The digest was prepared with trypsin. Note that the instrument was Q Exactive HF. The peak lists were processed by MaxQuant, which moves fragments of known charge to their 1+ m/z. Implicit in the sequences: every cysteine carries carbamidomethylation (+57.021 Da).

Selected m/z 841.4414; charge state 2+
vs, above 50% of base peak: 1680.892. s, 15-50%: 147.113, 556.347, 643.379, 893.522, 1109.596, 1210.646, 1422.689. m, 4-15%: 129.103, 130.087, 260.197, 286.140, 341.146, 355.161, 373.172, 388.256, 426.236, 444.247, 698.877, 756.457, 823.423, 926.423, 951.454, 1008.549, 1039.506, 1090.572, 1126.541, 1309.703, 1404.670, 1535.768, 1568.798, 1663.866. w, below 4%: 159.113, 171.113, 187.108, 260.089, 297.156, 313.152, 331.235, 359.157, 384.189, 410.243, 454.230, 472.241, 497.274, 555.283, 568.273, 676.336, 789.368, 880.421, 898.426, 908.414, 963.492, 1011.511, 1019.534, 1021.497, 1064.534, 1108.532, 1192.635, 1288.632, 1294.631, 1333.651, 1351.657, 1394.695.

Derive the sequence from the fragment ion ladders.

For precursor m/z 841.4414 and charge 2+: neutral mass 1680.868 Da.

The y-ion series, read from the C-terminus, with a start of 19.018 (water plus a proton):
y1 147.113: +128.095 = K
y2 260.197: +113.084 = L/I
y3 331.235: +71.038 = A
y4 388.256: +57.021 = G
y6 556.347: +168.091 = perhaps A + P (order unknown)
y7 643.379: +87.032 = S
y8 756.457: +113.078 = L/I
y9 893.522: +137.065 = H
y10 1008.549: +115.027 = D
y11 1109.596: +101.047 = T
y12 1210.646: +101.050 = T
y13 1309.703: +99.057 = V
y? 1568.798: +259.095 = perhaps C(+57.02) + V, or M + Q (order unknown)
Gap from the last y ion to MH+: 113.08 = L/I

Starting from a proton (1.007), the b series reads from the N-terminus:
b2 171.113: +170.106 = perhaps A + V, or G + L/I (order unknown)
b3 286.140: +115.027 = D
b4 373.172: +87.032 = S
b5 472.241: +99.069 = V
b? 789.368: +317.127 = perhaps M + W (order unknown)
b? 926.423: +137.055 = H
b? 1039.506: +113.083 = L/I
b? 1126.541: +87.035 = S
b? 1294.631: +168.090 = perhaps A + P (order unknown)
b? 1351.657: +57.026 = G
b? 1422.689: +71.032 = A
b? 1535.768: +113.079 = L/I
From: last b ion; to: whole peptide (MH+ - H2O); difference: 128.10 = K

From b 171.113, y 1568.798 and the neutral mass: 57.03 = G

The steps fix LGDSVTTDHLS{168.090}GALK, where a mass stands for residues that they leave open. L stands for leucine or isoleucine, which have the same mass.

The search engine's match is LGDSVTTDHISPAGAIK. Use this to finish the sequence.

Gap 168.090 -> PA (168.090)
The peptide's calculated mass is 1680.868 Da.

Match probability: 0.99
Peaks accounted for: 129.103: y1-H2O, 130.087: y1-NH3, 147.113: y1, 159.113: int. SV-CO, 171.113: b2, 187.108: int. SV, 260.089: int. GDS, 260.197: y2, 286.140: b3, 297.156: int. PAGA, 313.152: int. SPAG, 331.235: y3, 355.161: b4-H2O, 359.157: int. GDSV, 373.172: b4, 388.256: y4, 410.243: int. PAGAI, 444.247: a5, 454.230: b5-H2O, 472.241: b5, 555.283: b6-H2O, 556.347: y6, 643.379: y7, 676.336: b14++, 698.877: y14++, 756.457: y8, 789.368: b8, 893.522: y9, 898.426: a9, 908.414: b9-H2O, 926.423: b9, 1008.549: y10, 1011.511: a10, 1021.497: b10-H2O, 1039.506: b10, 1108.532: b11-H2O, 1109.596: y11, 1126.541: b11, 1192.635: y12-H2O, 1210.646: y12, 1294.631: b13, 1309.703: y13, 1333.651: b14-H2O, 1351.657: b14, 1394.695: a15, 1404.670: b15-H2O, 1422.689: b15, 1535.768: b16, 1568.798: y16